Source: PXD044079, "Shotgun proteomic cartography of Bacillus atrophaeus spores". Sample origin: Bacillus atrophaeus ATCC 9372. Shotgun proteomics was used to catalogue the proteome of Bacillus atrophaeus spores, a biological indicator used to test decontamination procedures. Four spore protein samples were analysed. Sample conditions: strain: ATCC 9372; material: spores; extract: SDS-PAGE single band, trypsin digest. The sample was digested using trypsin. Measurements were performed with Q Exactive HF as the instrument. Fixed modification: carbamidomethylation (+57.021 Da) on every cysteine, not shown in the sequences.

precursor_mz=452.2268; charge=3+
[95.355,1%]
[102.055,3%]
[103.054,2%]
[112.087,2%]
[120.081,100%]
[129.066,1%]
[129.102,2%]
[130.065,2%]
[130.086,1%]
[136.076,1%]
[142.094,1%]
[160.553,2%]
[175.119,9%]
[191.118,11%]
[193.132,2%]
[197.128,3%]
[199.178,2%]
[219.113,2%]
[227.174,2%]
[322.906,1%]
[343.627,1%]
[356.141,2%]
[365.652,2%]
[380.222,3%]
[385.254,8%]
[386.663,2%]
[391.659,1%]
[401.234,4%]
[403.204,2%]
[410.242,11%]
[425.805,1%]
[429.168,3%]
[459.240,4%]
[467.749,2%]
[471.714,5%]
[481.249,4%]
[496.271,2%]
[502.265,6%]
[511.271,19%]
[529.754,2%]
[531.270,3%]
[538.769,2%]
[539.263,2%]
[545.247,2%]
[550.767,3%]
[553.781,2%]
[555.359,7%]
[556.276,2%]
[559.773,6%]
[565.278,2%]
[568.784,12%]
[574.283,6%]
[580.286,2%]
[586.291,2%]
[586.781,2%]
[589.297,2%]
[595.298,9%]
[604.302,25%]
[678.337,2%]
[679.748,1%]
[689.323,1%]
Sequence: FADSDLIGLPIR and a calcium ion in place of two protons (+37.947 Da), position not fixed by the fragments
Certainty: 0.90
Source protein: Proline--tRNA ligase (proS, A0ABN3Z888); Organism: Bacillus atrophaeus
Peak identities: imm R-NH3 = 112.09, imm F = 120.08, y1 = 175.12, a2 = 191.12, y3²⁺ = 193.13, internal LI-CO = 199.18, b2 = 219.11, internal LI = 227.17, y3 = 385.25, y11³⁺ = 403.20, y8-NH3²⁺ = 459.24, y8²⁺ = 467.75, y9-H2O²⁺ = 502.27, y9²⁺ = 511.27, y5 = 555.36, y10-H2O²⁺ = 559.77, y10²⁺ = 568.78, y11-H2O²⁺ = 595.30, y11²⁺ = 604.30